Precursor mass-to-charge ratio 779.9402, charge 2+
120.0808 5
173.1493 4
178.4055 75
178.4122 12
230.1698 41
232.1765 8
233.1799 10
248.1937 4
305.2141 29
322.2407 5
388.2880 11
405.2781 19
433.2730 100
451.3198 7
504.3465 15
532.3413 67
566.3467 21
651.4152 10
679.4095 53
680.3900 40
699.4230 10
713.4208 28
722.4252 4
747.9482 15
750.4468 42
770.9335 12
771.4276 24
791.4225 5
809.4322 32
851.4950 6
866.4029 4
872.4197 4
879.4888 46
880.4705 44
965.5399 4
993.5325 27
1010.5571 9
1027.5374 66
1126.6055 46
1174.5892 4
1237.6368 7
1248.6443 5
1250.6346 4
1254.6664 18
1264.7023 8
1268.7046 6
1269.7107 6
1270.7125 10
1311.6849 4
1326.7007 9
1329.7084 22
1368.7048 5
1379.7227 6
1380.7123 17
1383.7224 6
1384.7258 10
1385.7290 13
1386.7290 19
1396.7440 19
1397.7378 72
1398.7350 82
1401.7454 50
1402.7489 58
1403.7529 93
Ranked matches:
1. [TMTpro]-QVFAENK[TMTpro]D, 99%
Mods: a TMTpro tag on the N-terminus and a TMTpro tag on K7; Elemental formula: C57[13C]14H113N13[15N]4O21; Theoretical neutral mass: 1557.8648 Da; Mass error: +0.7 ppm; Protein match: X-ray repair cross-complementing protein 5 (XRCC5, P13010)
Ions assigned:
120.0808 5 imm(F)
173.1493 4 ?
178.4055 75 ?
178.4122 12 ?
230.1698 41 ?
232.1765 8 ?
233.1799 10 ?
248.1937 4 ?
305.2141 29 intact tag
322.2407 5 ?
388.2880 11 ?
405.2781 19 a1
433.2730 100 b1
451.3198 7 ?
504.3465 15 a2
532.3413 67 b2
566.3467 21 y2
651.4152 10 a3
679.4095 53 b3
680.3900 40 y3
699.4230 10 ?
713.4208 28 b7²⁺
722.4252 4 ?
747.9482 15 ?
750.4468 42 b4
770.9335 12 prec-H2O²⁺
771.4276 24 prec-NH3²⁺
791.4225 5 y4-H2O
809.4322 32 y4
851.4950 6 a5
866.4029 4 ?
872.4197 4 ?
879.4888 46 b5
880.4705 44 y5
965.5399 4 a6
993.5325 27 b6
1010.5571 9 ?
1027.5374 66 y6
1126.6055 46 y7
1174.5892 4 ?
1237.6368 7 ?
1248.6443 5 ?
1250.6346 4 ?
1254.6664 18 ?
1264.7023 8 ?
1268.7046 6 ?
1269.7107 6 ?
1270.7125 10 ?
1311.6849 4 ?
1326.7007 9 ?
1329.7084 22 ?
1368.7048 5 ?
1379.7227 6 ?
1380.7123 17 ?
1383.7224 6 ?
1384.7258 10 ?
1385.7290 13 ?
1386.7290 19 ?
1396.7440 19 ?
1397.7378 72 ?
1398.7350 82 ?
1401.7454 50 ?
1402.7489 58 ?
1403.7529 93 ?

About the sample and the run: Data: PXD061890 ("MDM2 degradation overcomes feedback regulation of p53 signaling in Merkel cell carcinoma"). Sample organism: Homo sapiens. Proteins were proteolysed with trypsin. Measured on Orbitrap Fusion Lumos (HCD).